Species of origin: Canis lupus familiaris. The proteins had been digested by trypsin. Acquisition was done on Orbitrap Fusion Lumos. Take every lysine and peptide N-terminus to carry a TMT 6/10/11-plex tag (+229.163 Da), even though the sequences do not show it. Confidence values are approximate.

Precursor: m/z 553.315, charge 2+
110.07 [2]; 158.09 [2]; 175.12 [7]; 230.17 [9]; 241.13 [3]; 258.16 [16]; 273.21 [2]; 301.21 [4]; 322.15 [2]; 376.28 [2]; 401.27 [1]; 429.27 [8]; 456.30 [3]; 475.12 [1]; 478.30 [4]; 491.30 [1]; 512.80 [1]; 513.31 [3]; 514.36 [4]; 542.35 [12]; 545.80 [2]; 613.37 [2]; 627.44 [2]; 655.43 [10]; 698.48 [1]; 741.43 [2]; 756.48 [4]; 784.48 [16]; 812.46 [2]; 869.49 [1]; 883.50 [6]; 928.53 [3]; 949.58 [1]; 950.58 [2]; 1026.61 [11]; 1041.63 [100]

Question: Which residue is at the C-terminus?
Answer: Arginine, written R.

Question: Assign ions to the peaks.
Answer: y1 +R at 175.12, y2 +M(+15.99) at 322.15, b1 +A at 301.21, b2 +Q at 429.27, b3 +L at 542.35, b4 +L at 655.43, b5 +E at 784.48, y1-17 at 158.09, y2-64 at 258.16, y5-64 at 613.37, y6-64 at 741.43, a1 at 273.21, a2 at 401.27, a3 at 514.36, a4 at 627.44, a5 at 756.48, intact tag at 230.17

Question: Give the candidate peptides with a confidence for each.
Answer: AQLLEM(+15.99)R, 0.90; or AQILEM(+15.99)R, 0.10
Mass alone cannot separate the I and L versions.

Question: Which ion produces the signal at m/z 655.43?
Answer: Ion: b4. m/z: 655.43. Corresponds to the first 4 residues (AQLL), charge 1+.

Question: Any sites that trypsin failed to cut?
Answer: Missed sites: 0.